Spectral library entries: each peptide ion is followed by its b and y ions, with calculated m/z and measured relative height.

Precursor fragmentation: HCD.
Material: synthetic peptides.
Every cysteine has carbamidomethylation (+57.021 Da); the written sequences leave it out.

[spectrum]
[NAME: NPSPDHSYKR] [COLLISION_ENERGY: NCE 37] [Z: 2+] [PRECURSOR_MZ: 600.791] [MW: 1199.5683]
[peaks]
(175.119,44) [y1]
(212.103,50) [b2]
(299.135,7) [b3]
(303.214,4) [y2]
(345.688,23) [y5++]
(403.201,5) [y6++]
(451.728,47) [y7++]
(466.277,6) [y3]
(495.244,27) [y8++]
(543.770,14) [y9++]
(553.309,22) [y4]
(690.368,70) [y5]
(805.395,16) [y6]
(902.448,100) [y7]
(989.480,24) [y8]

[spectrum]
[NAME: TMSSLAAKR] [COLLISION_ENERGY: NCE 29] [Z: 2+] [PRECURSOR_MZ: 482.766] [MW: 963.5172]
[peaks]
(175.119,7) [y1]
(233.095,20) [b2]
(279.690,2) [y5++]
(303.214,2) [y2]
(320.127,4) [b3]
(323.206,2) [y6++]
(366.722,17) [y7++]
(374.251,7) [y3]
(432.242,11) [y8++]
(445.288,18) [y4]
(558.372,10) [y5]
(645.404,21) [y6]
(732.436,100) [y7]
(863.477,4) [y8]

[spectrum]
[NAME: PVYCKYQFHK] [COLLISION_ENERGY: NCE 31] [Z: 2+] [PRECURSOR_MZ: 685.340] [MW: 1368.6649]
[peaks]
(147.113,12) [y1]
(197.128,89) [b2]
(284.172,26) [y2]
(360.192,23) [b3]
(431.240,17) [y3]
(505.747,14) [y7++]
(520.222,9) [b4]
(559.299,16) [y4]
(587.279,77) [y8++]
(612.287,20) [b9++]
(636.813,29) [y9++]
(648.317,7) [b5]
(722.362,41) [y5]
(811.381,8) [b6]
(850.457,33) [y6]
(939.439,9) [b7]
(1010.488,50) [y7]
(1086.508,15) [b8]
(1173.551,100) [y8]
(1223.567,7) [b9]
(1272.619,14) [y9]

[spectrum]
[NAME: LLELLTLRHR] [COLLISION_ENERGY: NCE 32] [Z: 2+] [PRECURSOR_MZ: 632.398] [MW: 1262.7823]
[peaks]
(175.119,100) [y1]
(227.175,67) [b2]
(312.178,24) [y2]
(341.709,7) [y5++]
(356.218,43) [b3]
(398.251,11) [y6++]
(454.793,56) [y7++]
(468.279,5) [y3]
(469.302,11) [b4]
(519.314,19) [y8++]
(575.856,13) [y9++]
(581.363,7) [y4]
(682.411,10) [y5]
(683.434,5) [b6]
(795.495,19) [y6]
(796.518,6) [b7]
(908.579,6) [y7]
(952.619,26) [b8]
(1037.621,16) [y8]
(1089.678,38) [b9]

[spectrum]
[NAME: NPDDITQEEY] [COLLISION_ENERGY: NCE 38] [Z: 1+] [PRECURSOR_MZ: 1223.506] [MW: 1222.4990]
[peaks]
(182.081,11) [y1]
(212.103,36) [b2]
(327.130,12) [b3]
(442.157,100) [b4]
(555.241,13) [b5]
(656.289,5) [b6]

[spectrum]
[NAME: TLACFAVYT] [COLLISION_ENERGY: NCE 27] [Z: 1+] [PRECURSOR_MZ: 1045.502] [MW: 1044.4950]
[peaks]
(215.139,14) [b2]
(283.129,10) [y2]
(286.176,19) [b3]
(382.197,2) [y3]
(446.207,31) [b4]
(593.275,34) [b5]
(600.303,5) [y5]
(664.312,100) [b6]
(760.333,2) [y6]
(763.381,56) [b7]
(926.444,10) [b8]

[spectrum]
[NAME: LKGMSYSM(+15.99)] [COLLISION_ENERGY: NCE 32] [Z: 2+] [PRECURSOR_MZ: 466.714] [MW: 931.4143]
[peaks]
(166.053,100) [y1]
(242.186,11) [b2]
(253.085,71) [y2]
(299.208,3) [b3]
(416.149,6) [y3]
(430.248,3) [b4]
(503.181,3) [y4]
(517.280,3) [b5]
(680.344,6) [b6]
(691.243,1) [y6]
(767.376,6) [b7]
(819.338,7) [y7]